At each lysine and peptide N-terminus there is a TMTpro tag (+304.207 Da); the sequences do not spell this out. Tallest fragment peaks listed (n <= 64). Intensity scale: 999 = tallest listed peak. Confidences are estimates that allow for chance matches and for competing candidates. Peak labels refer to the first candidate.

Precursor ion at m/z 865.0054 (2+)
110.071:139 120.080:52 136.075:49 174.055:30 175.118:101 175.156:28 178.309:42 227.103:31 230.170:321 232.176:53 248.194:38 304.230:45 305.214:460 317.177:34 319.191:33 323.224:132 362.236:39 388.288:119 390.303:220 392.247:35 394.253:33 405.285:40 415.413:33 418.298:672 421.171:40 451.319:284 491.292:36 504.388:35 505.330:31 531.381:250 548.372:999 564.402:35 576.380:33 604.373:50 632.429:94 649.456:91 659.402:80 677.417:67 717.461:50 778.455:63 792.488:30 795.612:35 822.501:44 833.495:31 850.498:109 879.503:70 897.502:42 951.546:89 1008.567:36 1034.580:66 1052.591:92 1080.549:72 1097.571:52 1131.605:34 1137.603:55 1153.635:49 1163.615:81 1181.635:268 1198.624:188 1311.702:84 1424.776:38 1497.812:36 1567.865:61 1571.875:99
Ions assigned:
y1: 451.319
y2: 548.372
y3: 677.417
y4: 778.455
y5: 879.503
y6: 1097.571
y7: 1198.624
y8: 1311.702
b1: 418.298
b2: 531.381
b3: 632.429
b4: 850.498
b5: 951.546
b6: 1052.591
b7: 1181.635
y3-H2O: 659.402
y6-NH3: 1080.549
b6-H2O: 1034.580
b7-H2O: 1163.615
a1: 390.303
a4: 822.501
a7: 1153.635
int. EP: 227.103
int. TW(+31.99)T: 421.171
cleaved tag: 305.214
Suggested sequence: IITW(+31.99)TTEPK (0.90)
Elemental formula: C67[13C]14H131N13[15N]4O23; Calculated monoisotopic mass: 1727.9955 Da; Organism: Mus musculus; Neutral mass: 1727.996 Da; Stretches of unproven order: none

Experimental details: Sample origin: Mus musculus. Recorded for this sample: strain: C57BL/6J; genotype: wild type; mixed in run: ages 6, 15, 24 and 30 months. The digestion used trypsin. Recorded on Orbitrap Fusion Lumos.